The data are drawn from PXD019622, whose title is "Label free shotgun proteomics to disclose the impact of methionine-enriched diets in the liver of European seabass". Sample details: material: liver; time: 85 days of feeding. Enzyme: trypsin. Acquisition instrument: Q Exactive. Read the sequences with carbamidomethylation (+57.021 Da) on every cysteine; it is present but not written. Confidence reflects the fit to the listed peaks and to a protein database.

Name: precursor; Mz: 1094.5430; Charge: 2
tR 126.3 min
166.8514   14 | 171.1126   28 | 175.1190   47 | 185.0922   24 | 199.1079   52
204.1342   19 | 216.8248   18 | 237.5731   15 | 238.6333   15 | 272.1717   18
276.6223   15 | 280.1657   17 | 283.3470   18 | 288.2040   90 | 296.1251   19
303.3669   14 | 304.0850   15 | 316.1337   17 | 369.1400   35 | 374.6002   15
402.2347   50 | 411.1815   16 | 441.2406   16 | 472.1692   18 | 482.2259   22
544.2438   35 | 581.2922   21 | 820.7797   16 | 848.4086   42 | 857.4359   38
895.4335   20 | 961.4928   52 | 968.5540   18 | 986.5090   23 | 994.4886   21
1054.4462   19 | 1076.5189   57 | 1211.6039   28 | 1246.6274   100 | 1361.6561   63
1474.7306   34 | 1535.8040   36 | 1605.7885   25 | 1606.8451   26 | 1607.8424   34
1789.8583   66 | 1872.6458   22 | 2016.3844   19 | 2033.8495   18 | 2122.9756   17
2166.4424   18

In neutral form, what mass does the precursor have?
(m/z − 1.00728) × 2 = 2187.071 Da.

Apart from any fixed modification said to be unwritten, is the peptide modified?
No, there is none to report.

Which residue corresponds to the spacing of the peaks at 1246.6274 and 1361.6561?
Taking the difference yields 115.0287, in agreement with aspartate (D), residue mass 115.0269.

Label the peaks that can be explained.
[(175.12, "y1 +R"), (288.20, "y2 +L"), (848.41, "y7"), (961.49, "y8 +L"), (1076.52, "y9 +D"), (1246.63, "y11 +GL"), (1361.66, "y12 +D"), (1474.73, "y13 +L"), (1605.79, "y14 +M"), (1789.86, "y16 +PS"), (895.43, "y16++"), (994.49, "y18++ +PT"), (280.17, "b3-H2O"), (171.11, "internal GL"), (185.09, "internal SP"), (199.11, "internal PT"), (316.13, "internal PSM"), (544.24, "internal PSMLD")]

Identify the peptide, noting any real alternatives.
1. LSPTPSMLDGLDLNTETDLR	99%

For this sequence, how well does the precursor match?
With a calculated m/z of 1094.5437, the error comes to -0.7 ppm.

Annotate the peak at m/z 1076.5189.
The m/z 1076.5189 peak is y9, meaning the last 9 residues (DLNTETDLR), charge 1+.

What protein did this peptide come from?
Cyclin-L1 (ccnl1a, A0A8C4DGC4), residues 131 to 150.

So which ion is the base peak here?
m/z 1246.6274 is identified as y11, representing the last 11 residues (GLDLNTETDLR), charge 1+.